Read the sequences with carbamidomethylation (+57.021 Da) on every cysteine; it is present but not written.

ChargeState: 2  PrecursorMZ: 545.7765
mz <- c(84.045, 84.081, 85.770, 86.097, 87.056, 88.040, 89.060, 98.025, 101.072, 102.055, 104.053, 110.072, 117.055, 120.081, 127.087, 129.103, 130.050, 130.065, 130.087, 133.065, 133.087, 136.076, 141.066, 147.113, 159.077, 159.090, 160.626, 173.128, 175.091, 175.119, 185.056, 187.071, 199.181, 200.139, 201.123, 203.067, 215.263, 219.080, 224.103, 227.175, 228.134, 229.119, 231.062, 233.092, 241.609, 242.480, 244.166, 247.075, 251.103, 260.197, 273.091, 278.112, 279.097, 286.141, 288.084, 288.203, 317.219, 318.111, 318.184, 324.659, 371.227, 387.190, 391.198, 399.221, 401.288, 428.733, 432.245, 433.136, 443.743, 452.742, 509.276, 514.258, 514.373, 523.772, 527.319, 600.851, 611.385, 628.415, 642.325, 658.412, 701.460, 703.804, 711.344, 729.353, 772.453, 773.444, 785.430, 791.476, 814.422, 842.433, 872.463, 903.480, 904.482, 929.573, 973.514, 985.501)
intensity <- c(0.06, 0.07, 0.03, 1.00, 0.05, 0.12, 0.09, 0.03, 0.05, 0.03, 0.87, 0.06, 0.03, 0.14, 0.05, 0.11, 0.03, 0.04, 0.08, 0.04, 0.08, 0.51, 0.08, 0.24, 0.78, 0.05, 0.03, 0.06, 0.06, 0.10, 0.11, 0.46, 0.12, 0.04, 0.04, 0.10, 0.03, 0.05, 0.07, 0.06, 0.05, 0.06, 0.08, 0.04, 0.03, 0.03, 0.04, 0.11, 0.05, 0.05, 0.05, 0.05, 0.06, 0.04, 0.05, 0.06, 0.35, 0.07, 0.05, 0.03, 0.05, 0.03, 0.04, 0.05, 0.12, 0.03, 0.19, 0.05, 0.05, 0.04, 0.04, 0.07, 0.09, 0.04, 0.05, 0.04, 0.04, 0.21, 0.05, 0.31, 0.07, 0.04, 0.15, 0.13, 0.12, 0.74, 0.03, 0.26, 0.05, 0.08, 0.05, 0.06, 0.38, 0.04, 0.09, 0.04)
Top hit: DAMN[Deamidated]LLDGIK
How sure: 0.99
Close rivals: -
Formula: C46H79N11O17S | Matched intensity: 58% | Cleavages seen: 7 of 9 | Neutral mass: 1089.538 Da | Order not shown by the fragments: D1-A2
Matched peaks: imm. L/I (86.097), imm. M (104.053), a2 (159.077), y7 (773.444), b2 (187.071), y8 (904.482), y3 (317.219), y6 (658.412), y1 (147.113), y4 (432.245), a1 (88.040), internal LL-CO (199.181), y1-H2O (129.103), internal MN[Deamidated] (247.075), y1-NH3 (130.087), b3 (318.111), imm. K-NH3 (84.081), internal N[Deamidated]L (229.119), internal LL (227.175), y5-H2O (527.319), internal MN[Deamidated]-CO (219.080), b4 (433.136), y8-H2O++ (443.743), y2 (260.197), internal LLDG (399.221), internal LDG (286.141), internal N[Deamidated]L-CO (201.123), y8++ (452.742)

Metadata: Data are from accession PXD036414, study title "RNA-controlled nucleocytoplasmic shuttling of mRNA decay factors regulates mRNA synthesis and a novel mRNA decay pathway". Sample origin: Saccharomyces cerevisiae. Sample details: treatment: anti-FLAG pull-down (bait Xrn1-FLAG); extract: SDS-PAGE in-gel tryptic digest. Enzyme used for proteolysis: trypsin. Fragmentation by HCD; spectra measured on Q Exactive.